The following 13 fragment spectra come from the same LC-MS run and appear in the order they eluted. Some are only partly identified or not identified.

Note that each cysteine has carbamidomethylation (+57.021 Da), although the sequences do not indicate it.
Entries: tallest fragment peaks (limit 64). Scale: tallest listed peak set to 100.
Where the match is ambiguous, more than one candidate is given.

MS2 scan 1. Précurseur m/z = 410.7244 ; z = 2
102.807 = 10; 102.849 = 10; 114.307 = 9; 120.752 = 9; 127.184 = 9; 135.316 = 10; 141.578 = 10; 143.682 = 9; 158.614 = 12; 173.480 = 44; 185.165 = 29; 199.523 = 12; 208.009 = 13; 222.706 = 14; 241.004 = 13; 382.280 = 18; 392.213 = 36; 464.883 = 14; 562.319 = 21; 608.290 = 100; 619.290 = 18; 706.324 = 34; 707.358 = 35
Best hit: IVSETSGK
Confidence: likely, 75%
Alternatives: none of these (long shot, 25%)
Measured neutral mass: 819.434 Da
Fragment ions:
- 608.29: y6
- 392.21: y4
- 707.36: y7
- 185.17: a2

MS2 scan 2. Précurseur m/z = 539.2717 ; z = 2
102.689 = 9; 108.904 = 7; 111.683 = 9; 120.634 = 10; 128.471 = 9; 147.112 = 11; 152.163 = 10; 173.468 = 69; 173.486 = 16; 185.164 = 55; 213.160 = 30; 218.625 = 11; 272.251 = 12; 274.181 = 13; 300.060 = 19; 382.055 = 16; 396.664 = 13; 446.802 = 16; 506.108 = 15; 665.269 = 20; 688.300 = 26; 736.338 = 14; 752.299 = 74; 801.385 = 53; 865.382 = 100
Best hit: no confident match
Measured neutral mass: 1076.529 Da

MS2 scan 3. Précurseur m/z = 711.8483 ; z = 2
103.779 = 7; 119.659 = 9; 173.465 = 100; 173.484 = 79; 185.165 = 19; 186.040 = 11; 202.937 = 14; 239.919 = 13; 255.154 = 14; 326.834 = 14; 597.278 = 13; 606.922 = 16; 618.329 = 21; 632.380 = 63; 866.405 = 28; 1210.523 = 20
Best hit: IVSQETM[+15.9949]IEGGSR
Confidence: likely, 70%
Alternatives: none of these (long shot, 30%)
Measured neutral mass: 1421.682 Da
Fragment ions:
- 866.41: y8
- 618.33: y6
- 1210.52: y11
- 185.17: a2

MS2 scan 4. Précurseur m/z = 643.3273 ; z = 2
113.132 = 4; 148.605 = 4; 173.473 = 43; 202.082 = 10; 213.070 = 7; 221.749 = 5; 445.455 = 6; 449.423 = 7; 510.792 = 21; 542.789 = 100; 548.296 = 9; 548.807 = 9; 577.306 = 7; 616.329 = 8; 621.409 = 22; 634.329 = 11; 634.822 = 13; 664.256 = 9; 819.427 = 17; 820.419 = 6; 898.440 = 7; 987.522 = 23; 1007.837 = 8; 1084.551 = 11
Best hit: SNPPAPVTM[+15.9949]LDK
Confidence: likely, 70%
Alternatives: none of these (long shot, 30%)
Measured neutral mass: 1284.640 Da
Fragment ions:
- 542.79: y10++
- 987.52: y9
- 510.79: y10-CH4SO++
- 819.43: y7
- 634.33: p-H2O++
- 202.08: b2

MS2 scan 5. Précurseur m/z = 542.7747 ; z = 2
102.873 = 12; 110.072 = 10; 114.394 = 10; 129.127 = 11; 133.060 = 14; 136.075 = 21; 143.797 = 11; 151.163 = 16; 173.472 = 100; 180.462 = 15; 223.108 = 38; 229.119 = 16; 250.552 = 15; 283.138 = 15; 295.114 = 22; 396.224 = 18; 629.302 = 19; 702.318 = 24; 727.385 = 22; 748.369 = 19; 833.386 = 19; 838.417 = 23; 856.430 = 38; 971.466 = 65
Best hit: LDESVWHAK
Confidence: likely, 75%
Alternatives: none of these (long shot, 25%)
Measured neutral mass: 1083.535 Da
Fragment ions:
- 971.47: y8
- 856.43: y7
- 838.42: y7-H2O
- 727.39: y6
- 229.12: b2
- 110.07: immonium H

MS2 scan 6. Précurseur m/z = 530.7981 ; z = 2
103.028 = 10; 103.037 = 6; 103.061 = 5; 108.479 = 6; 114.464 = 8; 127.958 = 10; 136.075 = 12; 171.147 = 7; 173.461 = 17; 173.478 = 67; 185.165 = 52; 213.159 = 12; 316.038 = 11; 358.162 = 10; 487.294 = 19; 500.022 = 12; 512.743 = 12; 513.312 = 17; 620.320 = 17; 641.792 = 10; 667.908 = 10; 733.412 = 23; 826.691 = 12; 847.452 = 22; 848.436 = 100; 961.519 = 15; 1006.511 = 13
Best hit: VLDVSTEGLK
Confidence: likely, 75%
Alternatives: none of these (long shot, 25%)
Measured neutral mass: 1059.582 Da
Fragment ions:
- 848.44: y8
- 185.17: a2
- 733.41: y7
- 961.52: y9
- 213.16: b2

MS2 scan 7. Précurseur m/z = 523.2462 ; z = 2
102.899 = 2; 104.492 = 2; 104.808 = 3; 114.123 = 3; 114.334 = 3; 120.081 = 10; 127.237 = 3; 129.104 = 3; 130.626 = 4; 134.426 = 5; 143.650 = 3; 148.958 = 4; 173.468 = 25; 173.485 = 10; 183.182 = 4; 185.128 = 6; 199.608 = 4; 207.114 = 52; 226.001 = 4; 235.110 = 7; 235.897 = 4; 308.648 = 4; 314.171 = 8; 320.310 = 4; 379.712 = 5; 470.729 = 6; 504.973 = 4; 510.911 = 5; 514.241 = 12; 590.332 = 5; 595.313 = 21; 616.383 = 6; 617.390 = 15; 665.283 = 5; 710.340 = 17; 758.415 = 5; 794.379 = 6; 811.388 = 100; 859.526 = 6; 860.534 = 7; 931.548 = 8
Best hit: SFTDFETAK
Confidence: long shot, 30%
Alternatives: none of these (likely, 70%)
Measured neutral mass: 1044.478 Da
Fragment ions:
- 811.39: y7
- 207.11: a2
- 595.31: y5
- 710.34: y6
- 514.24: p-H2O++
- 120.08: immonium F
- 235.11: b2
- 470.73: y8-H2O++
- 129.10: y1-H2O

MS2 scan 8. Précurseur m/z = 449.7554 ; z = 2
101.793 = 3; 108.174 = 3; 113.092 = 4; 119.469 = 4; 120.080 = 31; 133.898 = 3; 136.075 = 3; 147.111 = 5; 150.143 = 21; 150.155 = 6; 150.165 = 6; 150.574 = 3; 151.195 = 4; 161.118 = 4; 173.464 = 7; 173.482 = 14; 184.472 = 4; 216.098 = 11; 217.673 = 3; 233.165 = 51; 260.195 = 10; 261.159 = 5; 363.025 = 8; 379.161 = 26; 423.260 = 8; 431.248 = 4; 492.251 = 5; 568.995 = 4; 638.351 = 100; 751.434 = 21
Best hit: FISQYLK
Confidence: likely, 70%
Alternatives: none of these (long shot, 30%)
Measured neutral mass: 897.496 Da
Fragment ions:
- 638.35: y5
- 233.17: a2
- 120.08: immonium F
- 379.16: int. SQY
- 751.43: y6
- 216.10: int. SQ
- 260.20: y2
- 423.26: y3
- 147.11: y1
- 261.16: b2
- 136.08: immonium Y

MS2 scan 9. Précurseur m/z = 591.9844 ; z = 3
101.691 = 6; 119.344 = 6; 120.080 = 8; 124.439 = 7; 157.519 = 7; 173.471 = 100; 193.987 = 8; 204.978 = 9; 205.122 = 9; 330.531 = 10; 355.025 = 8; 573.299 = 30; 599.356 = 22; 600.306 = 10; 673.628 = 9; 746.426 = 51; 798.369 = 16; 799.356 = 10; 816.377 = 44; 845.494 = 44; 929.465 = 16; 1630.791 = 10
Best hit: KIEDDNTLVFTTHLK
Confidence: very likely, 90%
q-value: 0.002
From protein: 60S ribosomal protein L25 (rpl25b, B6K1B5)
Residues: 74-88
Measured neutral mass: 1772.931 Da
Fragment ions:
- 746.43: y6
- 845.49: y7
- 816.38: b7
- 599.36: y5
- 798.37: b7-H2O
- 929.47: b8
- 799.36: b7-NH3
- 120.08: immonium F

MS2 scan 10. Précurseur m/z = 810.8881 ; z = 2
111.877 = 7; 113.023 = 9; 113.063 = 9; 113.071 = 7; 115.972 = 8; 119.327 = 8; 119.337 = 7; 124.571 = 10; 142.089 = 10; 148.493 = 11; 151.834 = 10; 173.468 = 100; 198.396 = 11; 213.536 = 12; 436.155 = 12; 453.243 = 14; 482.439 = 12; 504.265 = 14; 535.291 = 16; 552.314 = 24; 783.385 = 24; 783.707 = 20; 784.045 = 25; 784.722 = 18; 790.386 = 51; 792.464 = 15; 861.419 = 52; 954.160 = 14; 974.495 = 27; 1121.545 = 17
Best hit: AVEEAM[+15.9949]LAWTQAER
Confidence: very likely, 90%
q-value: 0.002
From protein: glycine--tRNA ligase (grs1, B6K0F9)
Residues: 436-449
Measured neutral mass: 1619.762 Da
Fragment ions:
- 861.42: y7
- 790.39: y6
- 974.50: y8
- 1121.55: y9

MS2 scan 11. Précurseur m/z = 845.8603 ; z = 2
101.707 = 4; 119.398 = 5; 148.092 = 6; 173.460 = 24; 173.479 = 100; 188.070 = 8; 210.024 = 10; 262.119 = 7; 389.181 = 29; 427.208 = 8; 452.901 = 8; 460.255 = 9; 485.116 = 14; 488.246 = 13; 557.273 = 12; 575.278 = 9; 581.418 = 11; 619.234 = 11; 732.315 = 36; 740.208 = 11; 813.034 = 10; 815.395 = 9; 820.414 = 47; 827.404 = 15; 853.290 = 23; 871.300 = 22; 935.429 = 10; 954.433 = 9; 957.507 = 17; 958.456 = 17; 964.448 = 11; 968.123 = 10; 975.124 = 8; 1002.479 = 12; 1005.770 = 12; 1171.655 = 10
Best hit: not identified
Measured neutral mass: 1689.706 Da

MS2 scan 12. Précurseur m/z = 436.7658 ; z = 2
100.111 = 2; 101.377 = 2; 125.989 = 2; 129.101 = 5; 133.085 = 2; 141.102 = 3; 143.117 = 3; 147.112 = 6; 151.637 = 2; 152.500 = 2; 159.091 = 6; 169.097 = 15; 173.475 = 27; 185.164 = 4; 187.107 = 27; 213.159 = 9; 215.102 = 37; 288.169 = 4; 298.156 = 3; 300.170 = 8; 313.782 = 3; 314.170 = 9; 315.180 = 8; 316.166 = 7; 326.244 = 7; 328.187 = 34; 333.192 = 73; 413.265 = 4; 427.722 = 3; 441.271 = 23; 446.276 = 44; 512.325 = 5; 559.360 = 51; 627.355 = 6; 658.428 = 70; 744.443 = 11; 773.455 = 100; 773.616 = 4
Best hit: AIELLWK
Confidence: toss-up, 45%
Alternatives: none of these (toss-up, 55%)
Measured neutral mass: 871.517 Da
Fragment ions:
- 333.19: y2
- 559.36: y4
- 446.28: y3
- 314.17: b3
- 315.18: y2-H2O
- 316.17: y2-NH3
- 159.09: immonium W
- 147.11: y1
- 129.10: y1-H2O

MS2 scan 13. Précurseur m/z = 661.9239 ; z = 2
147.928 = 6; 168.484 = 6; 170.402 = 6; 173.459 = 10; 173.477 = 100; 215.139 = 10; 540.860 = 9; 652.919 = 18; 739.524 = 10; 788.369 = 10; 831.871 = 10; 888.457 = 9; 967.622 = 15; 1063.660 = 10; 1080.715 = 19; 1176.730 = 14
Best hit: EILDLLRPIIK
Confidence: very likely, 95%
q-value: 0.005
From protein: assimilatory sulfite reductase (NADPH) (sir1, B6K8E8)
Residues: 1408-1418
Measured neutral mass: 1321.833 Da
Fragment ions:
- 1080.72: y9
- 652.92: p-H2O++
- 967.62: y8
- 1176.73: b10
- 739.52: y6
- 215.14: a2
- 1063.66: b9
- 540.86: y9++

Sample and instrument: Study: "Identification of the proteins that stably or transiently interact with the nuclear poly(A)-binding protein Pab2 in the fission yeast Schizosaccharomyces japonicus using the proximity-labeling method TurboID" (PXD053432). Sample species: Schizosaccharomyces japonicus. Sample conditions: material: vegetative cells; genotype: parental strain (untagged); treatment: no bait (parental control); extract: streptavidin enrichment of biotinylated proteins. The proteins were cleaved with trypsin. MS2 spectra: HCD, acquired on Orbitrap Fusion.